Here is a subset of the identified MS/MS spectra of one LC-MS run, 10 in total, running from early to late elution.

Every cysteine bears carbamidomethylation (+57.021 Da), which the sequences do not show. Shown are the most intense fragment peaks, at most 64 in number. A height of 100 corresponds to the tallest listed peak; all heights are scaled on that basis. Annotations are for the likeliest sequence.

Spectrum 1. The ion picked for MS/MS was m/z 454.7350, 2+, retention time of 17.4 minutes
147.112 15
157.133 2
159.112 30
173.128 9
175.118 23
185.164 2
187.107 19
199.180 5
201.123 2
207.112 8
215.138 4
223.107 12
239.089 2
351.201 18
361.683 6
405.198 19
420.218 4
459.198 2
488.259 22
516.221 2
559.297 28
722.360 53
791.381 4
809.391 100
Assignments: 147.112 y1; 351.201 y3; 488.259 y4; 559.297 y5; 722.360 y6; 361.683 y6(2+); 809.391 y7; 405.198 y7(2+); 187.107 b2; 791.381 y7-H2O; 159.112 a2; 459.198 internal-SYAH
Peptide matches:
1) VSYAHGFK | 99%
Molecular formula: C43H61N11O11
Bonds covered: 6 of 7
Order not fixed by the main ion series: G6-F7

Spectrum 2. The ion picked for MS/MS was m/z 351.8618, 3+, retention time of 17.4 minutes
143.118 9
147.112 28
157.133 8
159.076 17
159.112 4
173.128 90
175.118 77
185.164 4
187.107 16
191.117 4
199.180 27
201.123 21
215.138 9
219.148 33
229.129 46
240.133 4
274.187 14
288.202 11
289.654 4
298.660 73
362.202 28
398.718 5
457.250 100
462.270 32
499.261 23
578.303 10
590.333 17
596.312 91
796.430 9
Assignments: 147.112 y1; 362.202 y4; 499.261 y5; 596.312 y6; 298.660 y6(2+); 796.430 y8; 398.718 y8(2+); 159.076 b2; 187.107 y2-NH3; 578.303 y6-H2O; 289.654 y6-H2O(2+); 240.133 b3-H2O
Peptide matches:
1) GTVSLPHGTGK | 99%
Molecular formula: C45H76N14O15
Bonds covered: 6 of 10
Order not fixed by the main ion series: G1-T2, S4-L5, G8-G10

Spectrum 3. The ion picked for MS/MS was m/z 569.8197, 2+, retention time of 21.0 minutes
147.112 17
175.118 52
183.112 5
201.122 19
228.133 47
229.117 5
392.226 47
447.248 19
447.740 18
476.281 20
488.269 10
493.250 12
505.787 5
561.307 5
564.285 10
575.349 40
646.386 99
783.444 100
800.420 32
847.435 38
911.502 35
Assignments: 175.118 y1; 476.281 y4; 575.349 y5; 646.386 y6; 783.444 y7; 392.226 y7(2+); 911.502 y8; 505.787 y9(2+); 228.133 b3; 493.250 b5; 564.285 b6; 447.248 y8-H2O(2+); 447.740 y8-NH3(2+); 561.307 prec-NH3(2+); 183.112 internal-VT-H2O; 201.122 internal-VT
Peptide matches:
1) GAVQHAVTSLR | 99%
Molecular formula: C48H83N17O15
Bonds covered: 7 of 10
Order not fixed by the main ion series: G1-A2, T8-L10

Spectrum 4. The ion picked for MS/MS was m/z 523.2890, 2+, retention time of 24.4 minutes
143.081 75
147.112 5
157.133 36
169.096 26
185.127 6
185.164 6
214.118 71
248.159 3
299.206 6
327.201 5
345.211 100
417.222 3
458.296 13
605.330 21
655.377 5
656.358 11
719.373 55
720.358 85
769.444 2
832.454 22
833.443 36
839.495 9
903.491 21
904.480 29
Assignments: 147.112 y1; 248.159 y2; 345.211 y3; 458.296 y4; 605.330 y5; 719.373 y6; 832.454 y7; 903.491 y8; 143.081 b2; 214.118 b3; 327.201 b4; 655.377 y6-CH4SO; 839.495 y8-CH4SO; 299.206 a4; 157.133 internal-AL-CO; 185.127 internal-AL
Peptide matches:
1) AAALNM(ox)IPTK | 99%
Molecular formula: C45H80N12O14S
Bonds covered: 8 of 9
Order not fixed by the main ion series: none

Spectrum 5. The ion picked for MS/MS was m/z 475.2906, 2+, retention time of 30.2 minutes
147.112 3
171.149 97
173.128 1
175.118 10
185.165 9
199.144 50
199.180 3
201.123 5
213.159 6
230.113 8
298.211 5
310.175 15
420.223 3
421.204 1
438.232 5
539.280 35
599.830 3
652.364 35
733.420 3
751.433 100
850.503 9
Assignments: 147.112 y1; 310.175 y2; 438.232 y3; 539.280 y4; 652.364 y5; 751.433 y6; 850.503 y7; 199.144 b2; 298.211 b3; 420.223 y3-H2O; 421.204 y3-NH3; 733.420 y6-H2O; 171.149 a2; 185.165 internal-VL-CO; 213.159 internal-VL; 230.113 internal-TQ
Peptide matches:
1) VVVLTQYK | 99%
Molecular formula: C45H76N10O12
Bonds covered: 7 of 7
Order not fixed by the main ion series: none

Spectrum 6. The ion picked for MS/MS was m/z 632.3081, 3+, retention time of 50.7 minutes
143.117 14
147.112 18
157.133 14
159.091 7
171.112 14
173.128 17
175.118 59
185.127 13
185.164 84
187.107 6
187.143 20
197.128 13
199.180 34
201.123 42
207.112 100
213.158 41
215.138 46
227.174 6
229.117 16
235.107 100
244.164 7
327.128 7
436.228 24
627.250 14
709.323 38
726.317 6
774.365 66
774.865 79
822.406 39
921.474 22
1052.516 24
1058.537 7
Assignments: 175.118 y1; 436.228 y4; 709.323 y7; 822.406 y8; 921.474 y9; 1058.537 y10; 774.365 y14(2+); 235.107 b2; 207.112 a2; 143.117 internal-LG-CO; 171.112 internal-LG; 185.164 internal-VL-CO; 213.158 internal-VL; 327.128 internal-PND; 627.250 internal-PNDYH; 726.317 internal-PNDYHV; 774.865 y14(2+) iso1
Peptide matches:
1) AYIPNDYHVLGTDGFGR | 99%
Molecular formula: C86H123N23O26
Bonds covered: 8 of 16
Order not fixed by the main ion series: A1-Y2, P4-Y7, G11-D13, G14-G16

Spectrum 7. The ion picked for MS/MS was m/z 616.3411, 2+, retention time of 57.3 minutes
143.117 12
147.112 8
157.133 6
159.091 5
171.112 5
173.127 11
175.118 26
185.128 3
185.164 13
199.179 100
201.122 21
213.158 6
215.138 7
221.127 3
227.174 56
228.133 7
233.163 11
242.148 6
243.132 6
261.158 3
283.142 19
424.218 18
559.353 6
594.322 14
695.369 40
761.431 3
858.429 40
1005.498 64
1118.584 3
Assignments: 147.112 y1; 424.218 y3; 594.322 y5; 858.429 y7; 1005.498 y8; 1118.584 y9; 227.174 b2; 695.369 b6; 199.179 a2; 143.117 internal-GI-CO; 171.112 internal-GI; 228.133 internal-IN; 233.163 internal-LF-CO; 261.158 internal-LF
Peptide matches:
1) ILFYTGINYK | 99%
Molecular formula: C61H90N12O15
Bonds covered: 7 of 9
Order not fixed by the main ion series: Y4-T5, N8-Y9

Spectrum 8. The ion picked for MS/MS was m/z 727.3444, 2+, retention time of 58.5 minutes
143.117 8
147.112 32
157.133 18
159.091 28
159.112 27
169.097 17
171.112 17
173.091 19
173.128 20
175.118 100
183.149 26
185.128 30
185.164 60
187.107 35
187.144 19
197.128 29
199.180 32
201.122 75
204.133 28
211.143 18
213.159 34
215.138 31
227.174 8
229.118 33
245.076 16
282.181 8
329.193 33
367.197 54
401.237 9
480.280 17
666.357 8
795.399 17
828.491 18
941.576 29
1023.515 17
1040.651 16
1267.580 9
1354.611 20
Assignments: 147.112 y1; 204.133 y2; 367.197 y3; 480.280 y4; 666.357 y5; 795.399 y6; 1023.515 y8; 1267.580 y10; 1354.611 y11; 187.107 b2; 169.097 b2-H2O; 159.112 a2; 159.091 imm. W
Peptide matches:
1) VSDEDLEWLYGK | 99%
Molecular formula: C66H96N14O23
Bonds covered: 9 of 11
Order not fixed by the main ion series: D3-E4, D5-L6

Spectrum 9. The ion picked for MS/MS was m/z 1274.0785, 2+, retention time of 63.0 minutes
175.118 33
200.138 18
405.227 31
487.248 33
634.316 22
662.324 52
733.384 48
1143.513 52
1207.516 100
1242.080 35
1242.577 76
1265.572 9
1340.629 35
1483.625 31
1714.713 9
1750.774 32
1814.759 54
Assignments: 175.118 y1; 405.227 y3; 662.324 y6; 1207.516 y10; 1483.625 y12; 1814.759 y15; 487.248 b5; 634.316 b6; 733.384 b7; 1340.629 b12; 1750.774 y15-CH4SO; 1143.513 y19-H2O(2+); 1242.080 prec-CH4SO(2+); 200.138 internal-AK; 1242.577 prec-CH4SO(2+) iso1
Peptide matches:
1) TAAKDFVTTEFEPM(ox)WDAADVMR | 90%
Molecular formula: C112H167N27O37S2
Bonds covered: 8 of 21
Order not fixed by the main ion series: T1-D5, T8-E10, F11-E12, P13-D16, A17-D19, V20-M21

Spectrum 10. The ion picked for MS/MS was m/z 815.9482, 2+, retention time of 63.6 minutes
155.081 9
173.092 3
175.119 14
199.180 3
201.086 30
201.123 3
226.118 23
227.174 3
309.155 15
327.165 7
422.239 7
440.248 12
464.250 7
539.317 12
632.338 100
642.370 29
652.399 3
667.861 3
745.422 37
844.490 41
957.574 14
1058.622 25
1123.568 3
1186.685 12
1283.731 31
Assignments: 464.250 y4; 632.338 y6; 745.422 y7; 844.490 y8; 957.574 y9; 1058.622 y10; 1186.685 y12; 1283.731 y13; 642.370 y13(2+); 201.086 b2; 173.092 a2; 155.081 internal-PG; 226.118 internal-PGA; 327.165 internal-PGAT; 440.248 internal-PGATL; 539.317 internal-PGATLV
Peptide matches:
1) EAFPGATLVIPAGPYK | 99%
Molecular formula: C78H119N17O21
Bonds covered: 9 of 15
Order not fixed by the main ion series: E1-A2, G5-A6, P11-A12, G13-K16

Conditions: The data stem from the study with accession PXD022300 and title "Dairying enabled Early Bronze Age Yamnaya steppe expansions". Sample details: organism: Homo sapiens; material: dental calculus (ancient). Peptides were generated by digestion with trypsin. Data acquired on Q Exactive HF.